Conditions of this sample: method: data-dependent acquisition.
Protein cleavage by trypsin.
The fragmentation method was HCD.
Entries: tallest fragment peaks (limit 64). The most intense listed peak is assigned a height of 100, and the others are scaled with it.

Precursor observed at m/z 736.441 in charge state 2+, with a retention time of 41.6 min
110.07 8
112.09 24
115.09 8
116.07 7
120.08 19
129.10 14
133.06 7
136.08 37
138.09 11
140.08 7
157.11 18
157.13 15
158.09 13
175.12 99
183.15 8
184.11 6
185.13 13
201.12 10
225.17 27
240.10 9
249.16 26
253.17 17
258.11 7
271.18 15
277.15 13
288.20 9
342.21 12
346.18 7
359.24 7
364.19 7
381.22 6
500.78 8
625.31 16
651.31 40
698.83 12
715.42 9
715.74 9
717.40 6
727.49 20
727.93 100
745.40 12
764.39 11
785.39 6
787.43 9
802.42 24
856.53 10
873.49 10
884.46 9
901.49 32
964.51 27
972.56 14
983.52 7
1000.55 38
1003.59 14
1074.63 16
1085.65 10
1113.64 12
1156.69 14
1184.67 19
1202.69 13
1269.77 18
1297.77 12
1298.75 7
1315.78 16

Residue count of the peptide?
It has 13 residues.

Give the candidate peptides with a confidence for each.
RLQAFEGVVIAIR, probability 0.99

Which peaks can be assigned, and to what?
y1 at 175.12, y2 at 288.20, y3 at 359.24, y7 at 727.49, y8 at 856.53, y9 at 1003.59, y10 at 1074.63, y11 at 1202.69, y12 at 1315.78, b6 at 745.40, b7 at 802.42, b8 at 901.49, b9 at 1000.55, b9 2+ at 500.78, b10 at 1113.64, b11 at 1184.67, b12 at 1297.77, y1-H2O at 157.11, y1-NH3 at 158.09, y2-NH3 at 271.18, y3-NH3 at 342.21, y12-NH3 at 1298.75, b2-NH3 at 253.17, b3-NH3 at 381.22, b7-NH3 at 785.39, b8-NH3 at 884.46, b9-NH3 at 983.52, a6 at 717.40, a8 at 873.49, a9 at 972.56, a10 at 1085.65, a12 at 1269.77, parent-NH3 2+ at 727.93, internal IA-CO at 157.13, internal IA at 185.13, imm(R-NH3) at 112.09, imm(F) at 120.08